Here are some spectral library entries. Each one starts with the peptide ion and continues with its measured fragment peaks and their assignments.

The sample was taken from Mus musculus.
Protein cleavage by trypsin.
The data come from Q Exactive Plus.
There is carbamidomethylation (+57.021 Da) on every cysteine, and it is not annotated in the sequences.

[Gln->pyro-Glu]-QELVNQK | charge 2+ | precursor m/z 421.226
70.0658:21;
72.0814:29 imm(V);
84.0448:13 a1;
84.0813:40 imm(K-NH3);
86.0969:100 imm(L/I);
87.0558:11 imm(N);
88.0397:12;
101.0713:21 imm(Q);
102.0552:9 imm(E);
110.0715:9;
111.1170:9;
129.0659:10;
129.1023:55 y1-H2O;
130.0862:16 y1-NH3;
133.0607:22;
136.0757:13;
147.1126:26 y1;
157.1335:38;
159.0764:6;
173.1287:8;
175.1189:13;
185.1280:11;
201.1230:8;
226.1185:6;
258.1451:9 y2-NH3;
260.1960:9;
306.1444:8;
373.2204:6;
389.2166:8 y3;
416.2616:11;
451.2691:8;
468.2922:7;
486.3029:35;
488.2818:7 y4;
494.2959:7;
522.3022:7;
531.2888:9;
565.3340:10;
593.3423:6;
599.3770:8
Probability: 95%

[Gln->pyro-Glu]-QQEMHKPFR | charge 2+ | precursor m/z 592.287
84.0446:16 a1;
84.0808:19 imm(K-NH3);
86.0968:32;
101.0708:7 imm(Q);
102.0549:8 imm(E);
110.0714:56 imm(H);
129.0651:14;
129.1022:34;
130.0857:7;
136.0759:22;
147.1118:14;
158.0913:5 y1-NH3;
171.0761:7;
175.1184:47 y1;
207.1115:6;
216.0982:23;
217.1333:23;
240.0968:24 b2;
266.1595:17 int(HK);
318.1201:14;
335.1497:31;
355.0651:6;
369.1394:33 b3;
408.1360:13;
419.2400:100 y3;
484.2278:6;
547.3344:42 y4;
575.2191:14;
609.2368:16;
637.2319:15 b5;
684.3889:30 y5;
722.3206:15;
723.3271:21;
765.3292:23 b6;
815.4175:7;
818.4257:7;
820.4421:10;
869.3879:7;
870.3877:14;
967.4568:30
Probability: 99%

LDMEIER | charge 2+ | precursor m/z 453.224
70.0658:10;
72.0814:11;
74.0607:3;
84.0449:5 imm(E-H2O);
84.0813:9;
86.0969:100 imm(L/I);
102.0553:4 imm(E);
104.0532:19 imm(M);
110.0715:4;
120.0810:8;
129.1022:23;
130.0865:3;
136.0756:3;
143.1183:3;
147.1126:7;
157.1335:4;
169.0970:2;
175.1189:17 y1;
183.1128:10;
201.1231:17 a2;
217.1368:6;
229.1182:15 b2;
230.1494:8;
261.0901:3 int(ME);
268.1651:3;
287.1343:3 y2-NH3;
294.1816:3;
304.1611:3 y2;
343.2332:3;
373.2083:4;
401.6959:3;
417.2456:16 y3;
528.2798:3 y4-H2O;
546.2875:16 y4;
561.3387:5;
562.3415:10;
662.3707:3;
675.4266:5;
677.3274:33 y5;
792.3539:21 y6
Probability: 99%

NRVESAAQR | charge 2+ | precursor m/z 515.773
84.0450:9 imm(E-H2O);
84.0814:23;
86.0970:27;
87.0557:7 a1;
88.0398:20;
91.0548:10;
101.0713:10 imm(Q);
102.0557:7 imm(E);
112.0871:10 imm(R-NH3);
116.0710:6;
117.0702:20;
120.0811:23;
129.1025:39;
133.0645:6;
145.0651:22;
158.0925:17 y1-NH3;
159.0801:8;
173.0597:9;
173.1285:9;
175.1192:100 y1;
187.0749:7;
191.1176:41;
219.1129:11;
254.1244:43 b2-NH3;
271.1503:11 b2;
286.1506:18 y2-NH3;
499.2638:30 b4;
506.7663:19 precursor-H2O^2+;
507.2631:100 precursor-NH3^2+;
532.2848:51 y5;
657.3322:25 b6;
661.3235:43 y6;
675.2842:9;
684.3372:23;
728.3716:48 b7;
760.3979:54 y7;
813.3827:9;
828.4292:21 a8;
856.4363:32 b8;
909.4427:7
Probability: 99%

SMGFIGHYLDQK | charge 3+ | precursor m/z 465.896
97.0652:4;
104.0530:7 imm(M);
110.0715:13 imm(H);
120.0808:26 imm(F);
123.0805:4;
129.1023:19 y1-H2O;
130.0865:10 y1-NH3;
136.0756:12 imm(Y);
143.0813:100;
147.1125:13 y1;
169.0859:13;
171.0760:4;
175.1190:4;
177.1022:15 int(GF-CO);
191.0845:45 a2;
195.0879:6 int(GH);
205.0970:8 int(GF);
219.0795:9 b2;
239.1496:4;
240.1330:5;
257.1601:14 y2-H2O;
258.1444:22 y2-NH3;
261.1234:4;
275.1710:12 y2;
301.1295:3 int(HY);
358.1513:5 int(GHY);
390.1953:5 y3;
484.2662:6;
503.2832:6 y4;
512.2625:4;
529.2417:4 int(HYLD);
586.2607:7;
589.3022:4 y10^2+;
666.3449:8 y5;
675.3215:6;
699.3372:5;
803.4026:3 y6;
860.4256:15 y7;
903.4338:9;
973.5052:4 y8
Probability: 99%

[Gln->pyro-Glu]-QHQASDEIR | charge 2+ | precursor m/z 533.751
84.0449:43 a1;
84.0812:35;
86.0605:14;
86.0969:37 imm(L/I);
101.0713:73 imm(Q);
102.0555:22 imm(E);
110.0713:28 imm(H);
129.0660:7;
129.1022:44;
130.0864:20;
136.0753:46;
147.1126:45;
175.1189:32 y1;
197.1279:16;
218.1491:20;
221.1038:45 a2;
230.0770:7;
235.1184:17;
247.1075:72;
249.0980:100 b2;
265.1186:46;
275.1025:30;
288.2018:47 y2;
292.1289:13;
305.1810:34;
377.1569:35 b3;
403.1550:27;
417.2459:17 y3;
419.2393:23;
420.2074:24;
516.2465:7;
517.2222:22;
619.3058:27 y5;
647.3333:54;
690.3399:53 y6;
757.3836:7;
758.3637:30;
775.3949:15;
801.3727:16 y7-NH3;
818.3969:32 y7
Probability: 99%